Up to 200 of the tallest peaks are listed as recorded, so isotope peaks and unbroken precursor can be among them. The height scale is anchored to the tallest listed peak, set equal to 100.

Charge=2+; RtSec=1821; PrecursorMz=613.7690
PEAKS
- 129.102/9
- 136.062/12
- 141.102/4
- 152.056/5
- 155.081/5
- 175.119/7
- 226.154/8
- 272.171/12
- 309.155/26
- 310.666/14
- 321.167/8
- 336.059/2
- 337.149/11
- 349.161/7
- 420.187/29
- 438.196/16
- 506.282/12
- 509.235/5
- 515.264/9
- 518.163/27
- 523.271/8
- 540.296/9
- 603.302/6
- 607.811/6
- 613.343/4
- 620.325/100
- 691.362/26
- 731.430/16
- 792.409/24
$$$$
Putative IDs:
  [Gln->pyro-Glu]-QGS[Phospho]VTAPGGHPR: 99%
PTMs: cyclisation to pyroglutamate on the N-terminus and phosphorylation on S3 | Formula: C48H76N17O19P | Bonds covered: 7 of 11 | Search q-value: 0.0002 | Source protein: Protein PRRC2A (PRRC2A, P48634) | Residues: 1487-1498 | Organism: Homo sapiens | Observed mass: 1225.523 Da
Labelled peaks: 155.081 [int. PG], 175.119 [y_1], 272.171 [y_2], 310.666 [y_6(2+)], 336.059 [b_3], 337.149 [b_4-98], 349.161 [int. PGGH], 438.196 [b_5-98], 509.235 [b_6-98], 518.163 [b_5-18], 523.271 [y_5], 603.302 [y_6-17], 620.325 [y_6], 691.362 [y_7], 792.409 [y_8]

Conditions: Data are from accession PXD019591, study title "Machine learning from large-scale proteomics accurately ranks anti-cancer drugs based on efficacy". The sample was taken from Homo sapiens. The digest was prepared with trypsin. Analysis was carried out on Q Exactive Plus.